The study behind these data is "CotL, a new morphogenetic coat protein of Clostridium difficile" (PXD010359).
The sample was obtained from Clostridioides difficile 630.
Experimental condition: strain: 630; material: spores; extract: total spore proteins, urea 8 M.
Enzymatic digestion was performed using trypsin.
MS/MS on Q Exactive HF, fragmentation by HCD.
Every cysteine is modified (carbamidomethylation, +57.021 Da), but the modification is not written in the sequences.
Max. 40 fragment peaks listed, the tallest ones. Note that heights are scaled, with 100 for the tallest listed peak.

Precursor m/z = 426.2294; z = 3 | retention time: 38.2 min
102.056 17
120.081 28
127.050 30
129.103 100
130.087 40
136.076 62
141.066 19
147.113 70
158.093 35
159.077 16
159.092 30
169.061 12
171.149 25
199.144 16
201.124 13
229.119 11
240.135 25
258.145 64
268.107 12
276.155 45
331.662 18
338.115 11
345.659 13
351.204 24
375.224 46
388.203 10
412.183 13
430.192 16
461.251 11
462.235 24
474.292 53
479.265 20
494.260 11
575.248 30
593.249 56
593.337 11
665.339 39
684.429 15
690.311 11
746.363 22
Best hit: GDEKYPLVVEK, probability 98%
Mods: none; Formula: C58H93N13O19; Explained intensity: 59%; Bond coverage: 7 of 10; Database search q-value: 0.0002; Source protein: Glycogen biosynthesis protein (glgD, Q18A80); Position in protein: 362-372; Observed mass: 1275.666 Da; Order not fixed by the main ion series: G1-K4
Interpreted peaks:
102.056: imm. E
129.103: y1-H2O
130.087: y1-NH3
136.076: imm. Y
147.113: y1
171.149: internal VV-CO
199.144: internal VV
201.124: internal VE-CO
229.119: internal VE
258.145: y2-H2O
276.155: y2
345.659: b6 2+
375.224: y3
412.183: b4-H2O
430.192: b4
474.292: y4
575.248: b5-H2O
684.429: y6
690.311: b6